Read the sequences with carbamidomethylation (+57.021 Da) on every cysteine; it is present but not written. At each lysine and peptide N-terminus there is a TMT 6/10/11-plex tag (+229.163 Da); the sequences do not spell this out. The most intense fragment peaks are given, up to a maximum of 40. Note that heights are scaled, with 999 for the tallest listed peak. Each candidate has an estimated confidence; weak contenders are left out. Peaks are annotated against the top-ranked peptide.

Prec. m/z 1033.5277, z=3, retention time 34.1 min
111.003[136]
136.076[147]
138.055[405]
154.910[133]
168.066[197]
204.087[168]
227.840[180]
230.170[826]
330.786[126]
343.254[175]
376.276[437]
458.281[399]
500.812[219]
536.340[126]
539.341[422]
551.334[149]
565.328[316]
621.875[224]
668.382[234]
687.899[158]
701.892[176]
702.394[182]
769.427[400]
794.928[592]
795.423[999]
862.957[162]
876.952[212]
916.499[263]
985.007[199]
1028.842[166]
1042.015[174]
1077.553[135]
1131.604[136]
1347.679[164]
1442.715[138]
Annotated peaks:
y1 +K	376.276
y2 +Y	539.341
y3 +E	668.382
y4 +T	769.427
y5 +F	916.499
y7 +NT	1131.604
y9 +SE	1347.679
b1 +I	343.254
b2 +D	458.281
b5²⁺ +KGQ	500.812
b6²⁺ +E	565.328
b7²⁺ +L	621.875
b8²⁺ +C	701.892
b10²⁺ +AD	794.928
imm Y	136.076
cleaved tag	230.170
b8²⁺ isotope	702.394
b10²⁺ isotope	795.423
Hits:
#1 IDKGQELCADYSENTFTEYK, 0.99
Calculated mass: 3097.5523 Da
Precursor mass error: +2.9 ppm
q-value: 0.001
Protein: Vitamin D-binding protein (GC, P02774)
Position in protein: 400-419
Precursor neutral mass: 3097.561 Da
Termini: one end was not made by the enzyme

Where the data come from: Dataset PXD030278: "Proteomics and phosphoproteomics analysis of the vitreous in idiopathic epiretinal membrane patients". The material is from Homo sapiens. The study characterizes the vitreous proteome and phosphoproteome of patients with idiopathic epiretinal membrane, compared with patients with idiopathic macular hole as controls, to find fibrosis-related biomarkers and therapeutic targets. Samples were TMT-labelled and pooled, with parallel reaction monitoring used for verification. The digesting enzyme was trypsin. How were the spectra acquired? On Orbitrap Exploris 480, using HCD.